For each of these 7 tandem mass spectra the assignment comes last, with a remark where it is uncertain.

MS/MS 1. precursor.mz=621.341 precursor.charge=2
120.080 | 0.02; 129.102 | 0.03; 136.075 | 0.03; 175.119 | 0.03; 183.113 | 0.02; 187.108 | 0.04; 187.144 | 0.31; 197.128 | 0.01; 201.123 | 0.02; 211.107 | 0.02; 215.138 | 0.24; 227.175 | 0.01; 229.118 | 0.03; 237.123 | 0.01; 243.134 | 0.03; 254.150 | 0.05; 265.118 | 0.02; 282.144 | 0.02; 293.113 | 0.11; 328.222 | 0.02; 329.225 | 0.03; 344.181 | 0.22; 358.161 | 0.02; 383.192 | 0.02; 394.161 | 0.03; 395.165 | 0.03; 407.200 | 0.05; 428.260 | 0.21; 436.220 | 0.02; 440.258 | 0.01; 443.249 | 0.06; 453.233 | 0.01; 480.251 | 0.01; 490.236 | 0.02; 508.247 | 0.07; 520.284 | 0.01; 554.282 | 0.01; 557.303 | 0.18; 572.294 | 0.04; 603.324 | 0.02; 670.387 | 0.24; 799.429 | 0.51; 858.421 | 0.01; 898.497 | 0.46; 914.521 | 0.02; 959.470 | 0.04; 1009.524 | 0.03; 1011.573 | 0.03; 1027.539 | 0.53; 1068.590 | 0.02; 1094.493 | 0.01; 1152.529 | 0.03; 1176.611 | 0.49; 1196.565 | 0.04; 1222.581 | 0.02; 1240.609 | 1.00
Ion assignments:
m/z 175.119: y(1)
m/z 428.260: y(4)
m/z 557.303: y(5)
m/z 670.387: y(6)
m/z 799.429: y(7)
m/z 898.497: y(8)
m/z 1027.539: y(9)
m/z 215.138: b(2)
m/z 344.181: b(3)
m/z 443.249: b(4)
m/z 572.294: b(5)
m/z 1009.524: y(9)-H2O
m/z 197.128: b(2)-H2O
m/z 554.282: b(5)-H2O
m/z 187.144: a(2)
m/z 201.123: int. EV-CO
m/z 211.107: int. EV-H2O
m/z 229.118: int. EV
m/z 243.134: int. LE
m/z 254.150: int. PGV
m/z 358.161: int. EVE
m/z 383.192: int. EPGV
Matches:
* TLEVEIEPGVR: high

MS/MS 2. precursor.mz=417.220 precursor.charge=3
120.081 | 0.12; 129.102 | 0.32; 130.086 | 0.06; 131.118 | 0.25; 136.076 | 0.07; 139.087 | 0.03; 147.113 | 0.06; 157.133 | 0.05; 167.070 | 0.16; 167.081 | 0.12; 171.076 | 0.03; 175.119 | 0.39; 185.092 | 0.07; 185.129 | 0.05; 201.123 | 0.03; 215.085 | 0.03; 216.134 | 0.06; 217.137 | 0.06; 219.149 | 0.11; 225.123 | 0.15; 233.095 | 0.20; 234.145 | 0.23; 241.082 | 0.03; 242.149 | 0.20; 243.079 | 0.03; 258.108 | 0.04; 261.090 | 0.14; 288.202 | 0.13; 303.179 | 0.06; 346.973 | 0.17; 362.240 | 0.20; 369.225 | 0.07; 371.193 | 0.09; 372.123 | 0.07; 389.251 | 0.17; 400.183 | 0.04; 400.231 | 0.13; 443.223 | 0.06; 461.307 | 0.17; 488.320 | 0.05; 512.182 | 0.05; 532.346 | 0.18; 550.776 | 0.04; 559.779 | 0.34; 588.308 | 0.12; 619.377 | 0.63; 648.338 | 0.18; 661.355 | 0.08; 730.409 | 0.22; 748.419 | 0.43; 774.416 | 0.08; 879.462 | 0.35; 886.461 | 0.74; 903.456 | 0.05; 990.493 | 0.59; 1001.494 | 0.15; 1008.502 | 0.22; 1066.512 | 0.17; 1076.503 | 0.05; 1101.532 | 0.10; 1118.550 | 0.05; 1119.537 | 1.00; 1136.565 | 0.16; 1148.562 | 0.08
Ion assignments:
m/z 147.113: y(1)
m/z 234.145: y(2)
m/z 362.240: y(3)
m/z 461.307: y(4)
m/z 532.346: y(5)
m/z 619.377: y(6)
m/z 748.419: y(7)
m/z 879.462: y(8)
m/z 1008.502: y(9)
m/z 1136.565: y(10)
m/z 242.149: b(2)
m/z 371.193: b(3)
m/z 129.102: y(1)-H2O
m/z 130.086: y(1)-NH3
m/z 216.134: y(2)-H2O
m/z 730.409: y(7)-H2O
m/z 990.493: y(9)-H2O
m/z 1118.550: y(10)-H2O
m/z 1119.537: y(10)-NH3
m/z 559.779: y(10)-H2O 2+
m/z 225.123: b(2)-NH3
m/z 233.095: int. EM-CO
m/z 243.079: int. EM-H2O
m/z 258.108: int. QE
m/z 261.090: int. EM
Matches:
* LQEMESAVKSK: high

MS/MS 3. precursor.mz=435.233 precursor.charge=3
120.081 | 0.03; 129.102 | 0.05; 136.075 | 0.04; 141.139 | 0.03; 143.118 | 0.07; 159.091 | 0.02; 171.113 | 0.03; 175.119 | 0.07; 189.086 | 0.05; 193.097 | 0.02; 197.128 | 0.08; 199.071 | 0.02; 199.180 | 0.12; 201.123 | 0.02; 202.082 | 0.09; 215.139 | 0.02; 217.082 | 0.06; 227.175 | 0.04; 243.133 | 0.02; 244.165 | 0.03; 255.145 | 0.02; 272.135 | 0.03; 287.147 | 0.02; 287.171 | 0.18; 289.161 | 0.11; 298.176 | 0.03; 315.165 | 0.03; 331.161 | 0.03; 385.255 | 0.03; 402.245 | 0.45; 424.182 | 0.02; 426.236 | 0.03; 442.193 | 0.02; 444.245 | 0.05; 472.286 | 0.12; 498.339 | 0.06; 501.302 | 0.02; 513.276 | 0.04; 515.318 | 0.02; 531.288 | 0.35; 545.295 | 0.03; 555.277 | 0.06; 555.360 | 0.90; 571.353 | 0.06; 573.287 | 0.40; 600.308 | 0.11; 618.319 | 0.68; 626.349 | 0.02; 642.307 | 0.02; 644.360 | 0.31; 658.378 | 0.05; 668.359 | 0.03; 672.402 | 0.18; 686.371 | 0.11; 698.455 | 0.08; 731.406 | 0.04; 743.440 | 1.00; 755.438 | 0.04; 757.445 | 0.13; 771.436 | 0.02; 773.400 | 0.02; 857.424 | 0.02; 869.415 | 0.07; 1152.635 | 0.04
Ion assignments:
m/z 175.119: y(1)
m/z 444.245: b(4)
m/z 545.295: b(5)
m/z 644.360: b(6)
m/z 757.445: b(7)
m/z 426.236: b(4)-H2O
m/z 626.349: b(6)-H2O
Matches:
* DSLKTVLQDER: medium
* KLSEVEESINR: very low
More than one peptide fits the precursor and some of the fragments.

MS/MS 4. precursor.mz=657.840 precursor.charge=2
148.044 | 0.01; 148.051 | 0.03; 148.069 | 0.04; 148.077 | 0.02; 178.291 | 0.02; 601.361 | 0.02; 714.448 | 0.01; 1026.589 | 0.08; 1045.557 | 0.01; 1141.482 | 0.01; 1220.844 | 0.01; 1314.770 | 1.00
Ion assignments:
m/z 601.361: y(5)
m/z 714.448: y(6)
m/z 1026.589: y(9)
Matches:
* [+42.0106]-MDPNTIIEALR: fairly high

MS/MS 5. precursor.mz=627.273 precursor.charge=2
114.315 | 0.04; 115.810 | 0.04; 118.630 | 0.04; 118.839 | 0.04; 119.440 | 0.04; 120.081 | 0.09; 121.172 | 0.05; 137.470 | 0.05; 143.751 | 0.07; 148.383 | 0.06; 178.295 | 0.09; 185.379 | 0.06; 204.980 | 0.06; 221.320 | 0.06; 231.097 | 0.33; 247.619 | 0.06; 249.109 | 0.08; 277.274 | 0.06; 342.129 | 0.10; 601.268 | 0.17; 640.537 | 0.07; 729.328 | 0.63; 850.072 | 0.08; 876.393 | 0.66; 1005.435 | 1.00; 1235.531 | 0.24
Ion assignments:
m/z 249.109: y(2)
m/z 601.268: b(5)
m/z 729.328: b(6)
m/z 876.393: b(7)
m/z 1005.435: b(8)
m/z 231.097: y(2)-H2O
m/z 120.081: imm F
Matches:
* NRNDTQFEET: fairly high

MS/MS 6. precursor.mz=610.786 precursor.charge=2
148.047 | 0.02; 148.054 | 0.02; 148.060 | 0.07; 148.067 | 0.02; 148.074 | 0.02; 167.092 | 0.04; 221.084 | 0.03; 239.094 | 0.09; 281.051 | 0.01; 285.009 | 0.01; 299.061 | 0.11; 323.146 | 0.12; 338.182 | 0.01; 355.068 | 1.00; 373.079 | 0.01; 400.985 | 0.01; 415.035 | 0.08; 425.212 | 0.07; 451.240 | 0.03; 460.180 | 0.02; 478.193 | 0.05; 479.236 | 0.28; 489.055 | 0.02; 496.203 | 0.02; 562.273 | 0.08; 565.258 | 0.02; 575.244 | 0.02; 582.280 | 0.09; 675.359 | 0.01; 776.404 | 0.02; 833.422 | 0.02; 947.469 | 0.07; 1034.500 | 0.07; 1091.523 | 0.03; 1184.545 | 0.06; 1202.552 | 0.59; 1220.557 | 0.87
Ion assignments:
m/z 338.182: y(2)
m/z 425.212: y(3)
m/z 562.273: y(4)
m/z 675.359: y(5)
m/z 776.404: y(6)
m/z 833.422: y(7)
m/z 947.469: y(9)
m/z 1034.500: y(10)
m/z 1091.523: y(11)
m/z 1220.557: prec
Matches:
* EGSGGGTLHSYR: fairly high

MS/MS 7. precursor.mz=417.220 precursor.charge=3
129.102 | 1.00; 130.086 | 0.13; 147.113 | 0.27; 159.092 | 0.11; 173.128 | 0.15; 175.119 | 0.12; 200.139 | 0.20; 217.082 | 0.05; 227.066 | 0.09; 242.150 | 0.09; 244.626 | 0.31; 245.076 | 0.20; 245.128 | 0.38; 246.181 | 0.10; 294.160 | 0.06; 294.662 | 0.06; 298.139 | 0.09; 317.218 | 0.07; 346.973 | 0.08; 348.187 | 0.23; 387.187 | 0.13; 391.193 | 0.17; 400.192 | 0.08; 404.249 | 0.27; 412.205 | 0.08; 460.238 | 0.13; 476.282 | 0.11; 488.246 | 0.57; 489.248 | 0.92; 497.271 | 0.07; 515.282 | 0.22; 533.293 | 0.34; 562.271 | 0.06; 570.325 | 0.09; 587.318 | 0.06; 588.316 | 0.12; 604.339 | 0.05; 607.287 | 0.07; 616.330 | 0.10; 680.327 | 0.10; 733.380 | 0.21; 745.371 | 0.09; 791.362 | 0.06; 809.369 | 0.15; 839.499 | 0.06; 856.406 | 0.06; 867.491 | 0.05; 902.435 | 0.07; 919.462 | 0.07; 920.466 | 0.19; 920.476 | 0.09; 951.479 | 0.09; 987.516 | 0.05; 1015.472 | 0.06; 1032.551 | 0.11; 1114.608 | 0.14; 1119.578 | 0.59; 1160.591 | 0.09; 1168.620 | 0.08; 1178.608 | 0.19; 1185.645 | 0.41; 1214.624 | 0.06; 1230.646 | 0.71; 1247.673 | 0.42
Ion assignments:
m/z 147.113: y(1)
m/z 246.181: y(2)
m/z 317.218: y(3)
m/z 404.249: y(4)
m/z 533.293: y(5)
m/z 680.327: y(6)
m/z 809.369: y(7)
m/z 1178.608: y(10)
m/z 200.139: b(2)
m/z 570.325: b(5)
m/z 129.102: y(1)-H2O
m/z 130.086: y(1)-NH3
m/z 515.282: y(5)-H2O
m/z 616.330: y(6)-CH4SO
m/z 745.371: y(7)-CH4SO
m/z 791.362: y(7)-H2O
m/z 1114.608: y(10)-CH4SO
m/z 1160.591: y(10)-H2O
Matches:
* AKLQEM[+15.9949]ESAVK: high

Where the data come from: Taxon: Mus musculus. Short-term expanded CD4+ T cells were lysed in n-dodecyl-β-maltoside buffer. Affinity purification was on Strep-Tactin beads with D-biotin elution, then tryptic digestion. Analysis was on an Orbitrap Fusion Lumos using DDA HCD for the spectral library and SWATH-MS for quantification. The enzyme used for digestion was trypsin. What were the spectra measured on? Orbitrap Fusion Lumos. Fragment peaks have been charge-reduced to 1+ wherever their charge could be determined.